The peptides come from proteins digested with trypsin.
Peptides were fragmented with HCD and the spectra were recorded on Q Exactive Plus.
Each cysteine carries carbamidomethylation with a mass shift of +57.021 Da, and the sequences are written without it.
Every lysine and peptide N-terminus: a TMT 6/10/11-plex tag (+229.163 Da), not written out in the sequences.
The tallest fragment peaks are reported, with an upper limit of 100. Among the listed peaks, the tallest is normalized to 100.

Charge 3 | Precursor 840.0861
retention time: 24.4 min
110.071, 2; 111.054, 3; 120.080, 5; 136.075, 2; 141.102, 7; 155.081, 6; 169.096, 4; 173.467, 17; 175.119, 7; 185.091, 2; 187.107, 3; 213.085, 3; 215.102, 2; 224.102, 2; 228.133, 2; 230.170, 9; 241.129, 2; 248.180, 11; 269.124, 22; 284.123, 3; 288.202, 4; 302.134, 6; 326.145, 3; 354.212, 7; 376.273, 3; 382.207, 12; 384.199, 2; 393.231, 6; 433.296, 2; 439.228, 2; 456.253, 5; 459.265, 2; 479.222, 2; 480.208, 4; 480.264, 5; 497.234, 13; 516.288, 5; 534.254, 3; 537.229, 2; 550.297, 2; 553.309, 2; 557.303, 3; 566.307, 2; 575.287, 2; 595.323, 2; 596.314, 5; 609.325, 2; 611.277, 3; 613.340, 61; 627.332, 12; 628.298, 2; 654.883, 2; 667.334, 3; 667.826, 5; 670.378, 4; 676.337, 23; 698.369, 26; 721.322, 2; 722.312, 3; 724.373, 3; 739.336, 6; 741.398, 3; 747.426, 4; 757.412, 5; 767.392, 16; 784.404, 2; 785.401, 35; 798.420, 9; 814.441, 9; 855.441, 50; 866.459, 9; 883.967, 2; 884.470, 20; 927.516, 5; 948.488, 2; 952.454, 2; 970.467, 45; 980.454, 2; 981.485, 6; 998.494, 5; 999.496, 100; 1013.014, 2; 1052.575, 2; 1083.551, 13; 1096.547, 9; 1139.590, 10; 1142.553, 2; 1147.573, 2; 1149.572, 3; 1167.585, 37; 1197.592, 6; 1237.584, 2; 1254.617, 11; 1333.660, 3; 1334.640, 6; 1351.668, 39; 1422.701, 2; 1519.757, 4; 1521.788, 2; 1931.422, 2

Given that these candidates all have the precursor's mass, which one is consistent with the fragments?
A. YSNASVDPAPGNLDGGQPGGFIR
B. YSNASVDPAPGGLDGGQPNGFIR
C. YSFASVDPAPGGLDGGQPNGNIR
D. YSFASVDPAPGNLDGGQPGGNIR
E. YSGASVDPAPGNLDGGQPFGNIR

Best fit: D
How many b and y ions does each candidate match? 4 for A, 4 for B, 20 for C, 25 for D and 5 for E.

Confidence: 99%
Assignments: [(120.08, "imm(F)"), (136.08, "imm(Y)"), (141.10, "int. PA-CO"), (155.08, "int. PG"), (169.10, "int. PA"), (175.12, "y1"), (185.09, "int. DP-CO"), (187.11, "int. SV"), (213.09, "int. DP"), (215.10, "int. VD"), (228.13, "int. NL"), (230.17, "cleaved tag"), (269.12, "int. PGN"), (284.12, "int. DPA"), (288.20, "y2"), (302.13, "int. SVD"), (326.15, "int. PGGN"), (382.21, "int. PGNL"), (393.23, "b1"), (439.23, "int. PGGNI"), (459.27, "y4"), (480.26, "b2"), (497.23, "int. PGNLD"), (516.29, "y5"), (550.30, "int. PAPGNL"), (596.31, "y6-NH3"), (609.33, "b3-H2O"), (613.34, "y6"), (627.33, "b3"), (667.33, "y14-H2O^2+"), (667.83, "y14-NH3^2+"), (670.38, "a4"), (676.34, "y14^2+"), (698.37, "b4"), (724.37, "y7-NH3"), (741.40, "y7"), (767.39, "b5-H2O"), (785.40, "b5"), (798.42, "y8"), (855.44, "y9"), (866.46, "b6-H2O"), (884.47, "b6"), (952.45, "y10-H2O"), (970.47, "y10"), (981.49, "b7-H2O"), (999.50, "b7"), (1083.55, "y11"), (1096.55, "b8"), (1139.59, "a9"), (1149.57, "b9-H2O"), (1167.59, "b9"), (1197.59, "y12"), (1237.58, "y13-NH3"), (1254.62, "y13"), (1333.66, "y14-H2O"), (1334.64, "y14-NH3"), (1351.67, "y14"), (1422.70, "y15"), (1519.76, "y16")]